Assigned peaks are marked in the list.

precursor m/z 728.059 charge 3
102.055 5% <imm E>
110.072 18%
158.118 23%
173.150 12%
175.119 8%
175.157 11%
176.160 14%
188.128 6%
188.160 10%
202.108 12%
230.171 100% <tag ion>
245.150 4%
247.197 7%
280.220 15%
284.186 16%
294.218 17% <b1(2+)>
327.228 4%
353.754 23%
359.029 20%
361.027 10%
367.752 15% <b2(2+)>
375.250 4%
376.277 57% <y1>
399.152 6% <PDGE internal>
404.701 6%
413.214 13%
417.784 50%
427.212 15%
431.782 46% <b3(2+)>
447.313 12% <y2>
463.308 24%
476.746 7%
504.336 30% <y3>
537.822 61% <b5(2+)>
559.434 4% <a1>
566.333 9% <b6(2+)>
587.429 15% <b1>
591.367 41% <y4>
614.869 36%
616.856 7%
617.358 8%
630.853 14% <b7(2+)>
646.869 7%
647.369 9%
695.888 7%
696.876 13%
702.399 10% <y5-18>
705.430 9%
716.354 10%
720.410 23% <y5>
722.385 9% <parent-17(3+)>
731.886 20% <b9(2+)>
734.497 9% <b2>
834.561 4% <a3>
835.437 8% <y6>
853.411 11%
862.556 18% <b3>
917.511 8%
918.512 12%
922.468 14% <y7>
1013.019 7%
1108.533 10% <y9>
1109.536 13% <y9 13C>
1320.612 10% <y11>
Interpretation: [TMT6plex]-K[TMT6plex]FQPDGESDESGAK[TMT6plex], 99%
Molecular formula: C86[13C]12H155N20[15N]3O32
From protein: Pumilio homolog 3 (Pum3, Q8BKS9)
Protein's organism: Mus musculus
Order taken from the database: P4-D5

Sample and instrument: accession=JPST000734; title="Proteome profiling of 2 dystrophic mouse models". Source organism: Mus musculus. The peptides come from proteins digested with trypsin. Tandem mass spectra were obtained on Q Exactive by means of HCD fragmentation.